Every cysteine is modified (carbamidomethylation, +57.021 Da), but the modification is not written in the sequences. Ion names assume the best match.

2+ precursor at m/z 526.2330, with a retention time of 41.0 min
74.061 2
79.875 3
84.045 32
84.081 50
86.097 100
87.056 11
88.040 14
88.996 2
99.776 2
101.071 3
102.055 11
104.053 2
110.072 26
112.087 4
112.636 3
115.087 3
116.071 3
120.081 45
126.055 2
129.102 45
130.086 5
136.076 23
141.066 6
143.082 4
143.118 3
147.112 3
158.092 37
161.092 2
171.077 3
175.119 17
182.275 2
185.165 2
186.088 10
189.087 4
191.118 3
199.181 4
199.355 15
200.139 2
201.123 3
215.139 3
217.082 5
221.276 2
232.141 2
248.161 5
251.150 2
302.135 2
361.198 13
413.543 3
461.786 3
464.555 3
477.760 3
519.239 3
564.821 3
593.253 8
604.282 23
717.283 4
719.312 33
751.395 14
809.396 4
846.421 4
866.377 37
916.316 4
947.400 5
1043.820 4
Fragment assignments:
| m/z | ion |
|---|---|
| 175.12 | y1+ +R |
| 361.20 | y2+ +W |
| 604.28 | y4+ +NE |
| 719.31 | y5+ +D |
| 866.38 | y6+ +F |
| 186.09 | b2+ +NA |
| 87.06 | a1+ |
| 158.09 | a2+ |
| 84.05 | imm E-H2O |
| 88.04 | imm D |
| 102.06 | imm E |
| 112.09 | imm R-NH3 |
| 120.08 | imm F |
Suggested sequence: NAFDNEWR, firm, 99%
Chemical formula: C46H62N14O15
Calculated mass: 1050.4519 Da
Precursor mass error: -0.4 ppm
Matched intensity: 41%
Bonds covered: 5 of 7
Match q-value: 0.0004

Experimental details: The sample derives from Schistosoma mansoni. Protease: trypsin.